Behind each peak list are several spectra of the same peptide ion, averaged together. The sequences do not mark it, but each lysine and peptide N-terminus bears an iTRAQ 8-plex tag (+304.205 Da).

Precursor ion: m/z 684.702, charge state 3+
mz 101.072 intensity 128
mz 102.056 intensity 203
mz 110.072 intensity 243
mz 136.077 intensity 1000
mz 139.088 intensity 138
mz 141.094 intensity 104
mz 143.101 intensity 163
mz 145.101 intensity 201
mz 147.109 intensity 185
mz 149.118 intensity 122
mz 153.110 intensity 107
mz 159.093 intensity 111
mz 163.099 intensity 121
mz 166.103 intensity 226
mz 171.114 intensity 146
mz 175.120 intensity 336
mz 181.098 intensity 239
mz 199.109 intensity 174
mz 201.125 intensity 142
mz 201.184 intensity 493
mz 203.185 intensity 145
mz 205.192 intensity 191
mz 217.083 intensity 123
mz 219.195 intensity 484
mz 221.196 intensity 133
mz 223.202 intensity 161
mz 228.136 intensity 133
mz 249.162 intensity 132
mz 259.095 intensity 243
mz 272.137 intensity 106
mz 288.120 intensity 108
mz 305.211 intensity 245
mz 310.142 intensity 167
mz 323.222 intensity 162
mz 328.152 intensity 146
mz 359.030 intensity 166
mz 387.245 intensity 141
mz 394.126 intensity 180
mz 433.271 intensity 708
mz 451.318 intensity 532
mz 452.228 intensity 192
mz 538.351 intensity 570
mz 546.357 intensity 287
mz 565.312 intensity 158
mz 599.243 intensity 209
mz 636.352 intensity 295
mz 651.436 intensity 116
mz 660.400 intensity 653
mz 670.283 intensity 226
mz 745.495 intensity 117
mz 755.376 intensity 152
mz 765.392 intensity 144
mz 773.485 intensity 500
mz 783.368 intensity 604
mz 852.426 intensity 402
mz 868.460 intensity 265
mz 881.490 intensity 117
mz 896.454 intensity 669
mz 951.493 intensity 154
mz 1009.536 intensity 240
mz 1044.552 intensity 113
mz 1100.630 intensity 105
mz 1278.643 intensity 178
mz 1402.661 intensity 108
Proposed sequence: QIN(deam)LPTEVSEAIYNR (99%)
PTMs: deamidation on N3; Chemical formula: C83[13C]7H146N23[15N]O30; Theoretical neutral mass: 2051.0842 Da; Bond coverage: 10 of 14; From protein: Modulator of FtsH protease HflC (hflC, P0ABC3); Protein positions: 212-226
Explained peaks:
mz 101.072 intensity 128 imm(Q)
mz 102.056 intensity 203 imm(E)
mz 110.072 intensity 243 n/a
mz 136.077 intensity 1000 imm(Y)
mz 139.088 intensity 138 n/a
mz 141.094 intensity 104 n/a
mz 143.101 intensity 163 n/a
mz 145.101 intensity 201 n/a
mz 147.109 intensity 185 n/a
mz 149.118 intensity 122 n/a
mz 153.110 intensity 107 n/a
mz 159.093 intensity 111 n/a
mz 163.099 intensity 121 n/a
mz 166.103 intensity 226 n/a
mz 171.114 intensity 146 n/a
mz 175.120 intensity 336 y1
mz 181.098 intensity 239 n/a
mz 199.109 intensity 174 n/a
mz 201.125 intensity 142 n/a
mz 201.184 intensity 493 n/a
mz 203.185 intensity 145 n/a
mz 205.192 intensity 191 n/a
mz 217.083 intensity 123 n/a
mz 219.195 intensity 484 n/a
mz 221.196 intensity 133 n/a
mz 223.202 intensity 161 n/a
mz 228.136 intensity 133 n/a
mz 249.162 intensity 132 n/a
mz 259.095 intensity 243 n/a
mz 272.137 intensity 106 y2-NH3
mz 288.120 intensity 108 int. SEA
mz 305.211 intensity 245 intact tag
mz 310.142 intensity 167 int. PTE-H2O
mz 323.222 intensity 162 n/a
mz 328.152 intensity 146 int. PTE
mz 359.030 intensity 166 n/a
mz 387.245 intensity 141 n/a
mz 394.126 intensity 180 n/a
mz 433.271 intensity 708 b1
mz 451.318 intensity 532 n/a
mz 452.228 intensity 192 y3
mz 538.351 intensity 570 n/a
mz 546.357 intensity 287 b2
mz 565.312 intensity 158 y4
mz 599.243 intensity 209 n/a
mz 636.352 intensity 295 y5
mz 651.436 intensity 116 n/a
mz 660.400 intensity 653 n/a
mz 670.283 intensity 226 n/a
mz 745.495 intensity 117 n/a
mz 755.376 intensity 152 n/a
mz 765.392 intensity 144 y6
mz 773.485 intensity 500 n/a
mz 783.368 intensity 604 n/a
mz 852.426 intensity 402 y7
mz 868.460 intensity 265 n/a
mz 881.490 intensity 117 n/a
mz 896.454 intensity 669 n/a
mz 951.493 intensity 154 y8
mz 1009.536 intensity 240 n/a
mz 1044.552 intensity 113 n/a
mz 1100.630 intensity 105 n/a
mz 1278.643 intensity 178 y11
mz 1402.661 intensity 108 n/a

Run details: Sample organism: Escherichia coli. Fragmentation was done with HCD.